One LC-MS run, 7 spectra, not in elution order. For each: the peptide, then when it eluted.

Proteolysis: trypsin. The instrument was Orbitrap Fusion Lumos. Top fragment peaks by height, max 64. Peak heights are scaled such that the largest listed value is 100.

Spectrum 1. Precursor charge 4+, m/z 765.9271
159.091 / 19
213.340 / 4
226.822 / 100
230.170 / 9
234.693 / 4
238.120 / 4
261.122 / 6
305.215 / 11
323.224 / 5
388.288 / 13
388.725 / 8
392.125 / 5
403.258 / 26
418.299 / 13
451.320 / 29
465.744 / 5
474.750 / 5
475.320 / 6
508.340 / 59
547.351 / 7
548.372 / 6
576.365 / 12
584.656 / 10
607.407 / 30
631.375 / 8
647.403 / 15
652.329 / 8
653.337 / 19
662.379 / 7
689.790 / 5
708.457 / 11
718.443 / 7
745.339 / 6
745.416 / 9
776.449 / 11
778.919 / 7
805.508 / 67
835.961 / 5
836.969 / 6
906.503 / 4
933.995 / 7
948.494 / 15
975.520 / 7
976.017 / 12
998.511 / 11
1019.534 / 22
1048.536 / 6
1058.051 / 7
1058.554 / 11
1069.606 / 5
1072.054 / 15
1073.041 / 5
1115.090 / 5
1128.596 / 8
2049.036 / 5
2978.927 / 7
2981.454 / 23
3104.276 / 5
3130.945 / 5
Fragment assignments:
  805.508 y5+
  508.340 y2+
  607.407 y3+
  451.320 y1+
  403.258 y5++
  1019.534 b8+
  159.091 immonium W
  1072.054 b14++
  948.494 b7+
  647.403 b4+
  418.299 b1+
  576.365 b3+
  305.215 whole tag
  708.457 y4+
  998.511 b13++
  776.449 b5+
  1128.596 b15++
  933.995 b12++
  662.379 int(NK(+304.21)D)
  547.351 int(NK(+304.21))
  548.372 a3+
  475.320 b2+
Plausible peptides:
* (+304.21)-LGTAEGDAWNK(+304.21)DT(+27.99)FIPTVGK(+304.21) 90%
Eluted at 82.0 min

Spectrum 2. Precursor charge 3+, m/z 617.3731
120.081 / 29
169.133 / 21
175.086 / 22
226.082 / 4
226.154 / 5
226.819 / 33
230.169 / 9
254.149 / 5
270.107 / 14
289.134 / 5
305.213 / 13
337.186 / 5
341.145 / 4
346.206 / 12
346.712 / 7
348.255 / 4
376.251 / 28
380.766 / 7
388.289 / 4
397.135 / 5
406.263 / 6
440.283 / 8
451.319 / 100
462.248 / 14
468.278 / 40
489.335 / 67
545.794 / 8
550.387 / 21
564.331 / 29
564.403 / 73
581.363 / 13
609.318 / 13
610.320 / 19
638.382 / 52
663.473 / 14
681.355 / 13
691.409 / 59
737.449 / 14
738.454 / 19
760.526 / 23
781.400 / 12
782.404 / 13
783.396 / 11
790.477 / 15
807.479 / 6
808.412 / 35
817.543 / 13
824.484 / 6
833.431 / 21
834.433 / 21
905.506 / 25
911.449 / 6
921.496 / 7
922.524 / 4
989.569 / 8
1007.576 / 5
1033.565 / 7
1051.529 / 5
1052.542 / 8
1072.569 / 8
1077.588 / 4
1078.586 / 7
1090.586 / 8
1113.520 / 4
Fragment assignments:
  451.319 y1+
  564.403 y2+
  489.335 b2+
  691.409 b3+
  376.251 b1+
  905.506 b5+
  760.526 y4+
  790.477 b4+
  663.473 y3+
  305.213 whole tag
  817.543 y5+
  1090.586 b7+
  1072.569 b7-H2O+
  1033.565 b6+
  380.766 y4++
  254.149 int(GPV)
  348.255 a1+
Plausible peptides:
* (+304.21)-AIW(+15.99)VDQGPVLK(+304.21) 90%
Eluted at 74.3 min

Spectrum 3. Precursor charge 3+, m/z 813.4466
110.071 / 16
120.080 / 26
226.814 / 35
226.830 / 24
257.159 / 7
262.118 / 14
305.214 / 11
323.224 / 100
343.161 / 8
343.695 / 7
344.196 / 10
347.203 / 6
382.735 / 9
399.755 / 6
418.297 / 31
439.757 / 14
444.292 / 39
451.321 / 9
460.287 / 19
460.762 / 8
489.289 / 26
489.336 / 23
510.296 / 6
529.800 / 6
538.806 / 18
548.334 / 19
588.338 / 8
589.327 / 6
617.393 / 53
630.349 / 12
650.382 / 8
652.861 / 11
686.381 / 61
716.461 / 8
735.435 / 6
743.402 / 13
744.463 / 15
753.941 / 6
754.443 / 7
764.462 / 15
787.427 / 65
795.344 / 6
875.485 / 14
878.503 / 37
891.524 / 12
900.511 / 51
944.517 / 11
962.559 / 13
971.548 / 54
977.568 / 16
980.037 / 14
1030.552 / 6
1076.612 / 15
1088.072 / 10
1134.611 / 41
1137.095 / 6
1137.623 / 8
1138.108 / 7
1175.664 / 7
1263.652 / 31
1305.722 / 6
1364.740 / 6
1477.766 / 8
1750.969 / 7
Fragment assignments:
  787.427 y7+
  686.381 y6+
  971.548 y9+
  900.511 y8+
  1134.611 y10+
  1263.652 y11+
  120.080 immonium F
  548.334 b3+
  460.287 y4+
  1076.612 b9+
  962.559 b7+
  891.524 b6+
  305.214 whole tag
  344.196 int(PVF)
  343.161 int(GGVE)
  1175.664 b10+
  343.695 y6++
  589.327 y5+
  347.203 y3+
Plausible peptides:
* (+304.21)-GVSPVFAGGVEYAITPEIATR 99%
Eluted at 76.6 min

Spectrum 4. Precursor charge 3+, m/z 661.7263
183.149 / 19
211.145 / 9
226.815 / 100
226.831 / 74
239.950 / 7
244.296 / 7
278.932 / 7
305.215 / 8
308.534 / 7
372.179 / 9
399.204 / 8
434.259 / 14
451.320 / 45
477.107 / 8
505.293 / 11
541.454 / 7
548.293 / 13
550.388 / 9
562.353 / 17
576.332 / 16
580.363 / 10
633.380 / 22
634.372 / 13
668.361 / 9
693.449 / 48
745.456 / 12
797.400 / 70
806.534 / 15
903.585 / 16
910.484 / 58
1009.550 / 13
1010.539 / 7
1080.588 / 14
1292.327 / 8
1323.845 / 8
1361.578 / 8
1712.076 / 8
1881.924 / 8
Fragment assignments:
  797.400 b4+
  910.484 b5+
  693.449 y3+
  451.320 y1+
  183.149 int(PI-CO)
  562.353 y2-H2O+
  903.585 y5+
  806.534 y4+
  1080.588 b7+
  434.259 b1+
  1009.550 b6+
  505.293 b2+
  580.363 y2+
  211.145 int(PI)
  668.361 b3+
  305.215 whole tag
Plausible peptides:
* (+304.21)-EAYELVAPILT(+27.99)K(+304.21) 90%
Eluted at 87.3 min

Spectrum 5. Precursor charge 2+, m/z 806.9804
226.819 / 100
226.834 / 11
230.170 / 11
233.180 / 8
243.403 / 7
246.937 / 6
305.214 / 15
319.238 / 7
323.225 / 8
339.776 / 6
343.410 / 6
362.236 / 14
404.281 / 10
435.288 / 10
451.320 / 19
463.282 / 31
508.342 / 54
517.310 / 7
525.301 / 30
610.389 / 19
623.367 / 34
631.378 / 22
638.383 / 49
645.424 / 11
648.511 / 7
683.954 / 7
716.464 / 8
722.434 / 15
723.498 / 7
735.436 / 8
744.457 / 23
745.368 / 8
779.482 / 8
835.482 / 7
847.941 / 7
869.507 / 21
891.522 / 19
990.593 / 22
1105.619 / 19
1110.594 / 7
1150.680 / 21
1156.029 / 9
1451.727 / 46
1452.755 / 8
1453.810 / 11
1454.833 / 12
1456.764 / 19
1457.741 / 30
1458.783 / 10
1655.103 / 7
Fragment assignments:
  508.342 y2+
  623.367 y3+
  463.282 b2+
  744.457 b5+
  631.378 b4+
  990.593 b7+
  869.507 y5+
  1150.680 y8+
  1105.619 b8+
  451.320 y1+
  891.522 b6+
  305.214 whole tag
  722.434 y4+
  362.236 b1+
  435.288 a2+
  716.464 a5+
Plausible peptides:
* (+304.21)-GTPAIFVN(+0.98)GK(+304.21) 99%
Eluted at 67.4 min

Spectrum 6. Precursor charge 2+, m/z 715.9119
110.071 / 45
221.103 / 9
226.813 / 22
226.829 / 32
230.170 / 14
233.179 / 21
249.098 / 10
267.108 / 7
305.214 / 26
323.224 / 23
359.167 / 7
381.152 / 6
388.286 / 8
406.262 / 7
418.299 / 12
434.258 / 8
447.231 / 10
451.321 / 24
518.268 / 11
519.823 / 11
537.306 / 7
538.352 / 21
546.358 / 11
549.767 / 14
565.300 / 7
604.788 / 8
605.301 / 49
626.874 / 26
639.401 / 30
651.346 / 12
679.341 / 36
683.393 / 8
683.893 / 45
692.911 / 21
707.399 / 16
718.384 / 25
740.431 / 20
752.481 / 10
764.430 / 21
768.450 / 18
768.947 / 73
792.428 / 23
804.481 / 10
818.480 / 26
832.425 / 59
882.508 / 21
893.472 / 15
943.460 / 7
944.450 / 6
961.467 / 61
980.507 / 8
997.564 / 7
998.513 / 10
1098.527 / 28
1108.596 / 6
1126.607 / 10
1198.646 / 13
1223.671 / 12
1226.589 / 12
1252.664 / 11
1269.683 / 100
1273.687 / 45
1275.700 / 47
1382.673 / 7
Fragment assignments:
  679.341 b3+
  639.401 y3+
  305.214 whole tag
  451.321 y1+
  792.428 b4+
  538.352 y2+
  764.430 a4+
  707.399 p-NH3++
  893.472 b5+
  651.346 a3+
  752.481 y4+
  434.258 b1+
  980.507 b6+
  565.300 b2+
  997.564 y6+
  406.262 a1+
  537.306 a2+
Plausible peptides:
* (+304.21)-T(+27.99)MNITSK(+304.21) 90%
Eluted at 55.8 min

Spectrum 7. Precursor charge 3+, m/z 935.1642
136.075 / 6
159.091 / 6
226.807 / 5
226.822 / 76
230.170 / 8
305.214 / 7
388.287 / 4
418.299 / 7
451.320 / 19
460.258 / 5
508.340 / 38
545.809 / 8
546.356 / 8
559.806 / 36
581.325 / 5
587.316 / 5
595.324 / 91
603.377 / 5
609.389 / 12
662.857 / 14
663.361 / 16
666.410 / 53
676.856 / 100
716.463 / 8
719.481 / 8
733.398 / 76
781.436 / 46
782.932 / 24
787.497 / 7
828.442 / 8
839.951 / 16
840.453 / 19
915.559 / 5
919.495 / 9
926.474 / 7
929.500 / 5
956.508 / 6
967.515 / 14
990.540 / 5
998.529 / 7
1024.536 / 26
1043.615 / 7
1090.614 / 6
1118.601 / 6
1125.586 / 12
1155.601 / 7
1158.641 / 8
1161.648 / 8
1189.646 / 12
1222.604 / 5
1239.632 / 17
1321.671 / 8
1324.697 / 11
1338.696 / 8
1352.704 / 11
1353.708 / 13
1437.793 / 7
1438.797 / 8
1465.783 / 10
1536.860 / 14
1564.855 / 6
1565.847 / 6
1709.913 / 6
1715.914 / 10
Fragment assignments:
  676.856 b10++
  595.324 b9++
  733.398 b11++
  666.410 y4+
  781.436 y5+
  508.340 y2+
  559.806 b8++
  1024.536 y7+
  782.932 b12++
  840.453 b13++ M+1
  451.320 y1+
  1239.632 y9+
  839.951 b13++
  967.515 y6+
  1536.860 a12+
  1353.708 b10+ M+1
  1125.586 y8+
  1189.646 b9+
  609.389 y3+
  1352.704 b10+
  1465.783 b11+
  1321.671 y10-NH3+
  1338.696 y10+
  1161.648 a9+
  1438.797 a11+ M+1
  305.214 whole tag
  1437.793 a11+
  159.091 immonium W
  1565.847 b12+ M+1
  1118.601 b8+
  136.075 immonium Y
  1564.855 b12+
  1090.614 a8+
  990.540 b7+
  460.258 b6++
  1222.604 y9-NH3+
Plausible peptides:
* (+304.21)-RMQAAGAQAYLVNTGWN(+0.98)GTGK(+304.21) 99%
Eluted at 67.0 min